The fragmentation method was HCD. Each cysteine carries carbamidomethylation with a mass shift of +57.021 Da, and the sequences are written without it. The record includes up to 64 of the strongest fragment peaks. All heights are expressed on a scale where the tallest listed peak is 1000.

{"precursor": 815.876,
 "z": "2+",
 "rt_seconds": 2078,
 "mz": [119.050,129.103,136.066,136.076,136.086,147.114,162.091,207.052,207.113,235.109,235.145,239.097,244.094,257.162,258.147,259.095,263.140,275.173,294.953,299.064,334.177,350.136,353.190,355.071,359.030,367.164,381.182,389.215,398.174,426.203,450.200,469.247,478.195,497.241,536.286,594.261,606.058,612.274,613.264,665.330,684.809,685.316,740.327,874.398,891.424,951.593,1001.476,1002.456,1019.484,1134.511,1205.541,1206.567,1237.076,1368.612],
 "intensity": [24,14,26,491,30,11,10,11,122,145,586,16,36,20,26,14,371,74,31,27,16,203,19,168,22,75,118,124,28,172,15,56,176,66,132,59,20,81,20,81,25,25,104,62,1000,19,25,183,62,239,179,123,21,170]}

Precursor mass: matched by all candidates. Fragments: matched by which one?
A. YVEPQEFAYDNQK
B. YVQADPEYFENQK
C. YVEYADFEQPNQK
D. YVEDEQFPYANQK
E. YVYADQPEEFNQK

Answer: E
b and y ions matched: 6 for A, 7 for B, 6 for C, 6 for D and 16 for E.

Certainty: 99%
Interpreted peaks:
147.11	y1
275.17	y2
389.22	y3
536.29	y4
665.33	y5
891.42	y7
1019.48	y8
1134.51	y9
1205.54	y10
1368.61	y11
684.81	y11++
263.14	b2
426.20	b3
497.24	b4
612.27	b5
740.33	b6
129.10	y1-H2O
257.16	y2-H2O
258.15	y2-NH3
874.40	y7-NH3
1001.48	y8-H2O
1002.46	y8-NH3
594.26	b5-H2O
235.15	a2
469.25	a4
207.11	YA-CO internal
235.11	YA internal
244.09	DQ internal
259.10	EE internal
334.18	VYA internal
350.14	YAD internal
478.20	YADQ internal
136.08	imm(Y)
685.32	y11++ isotope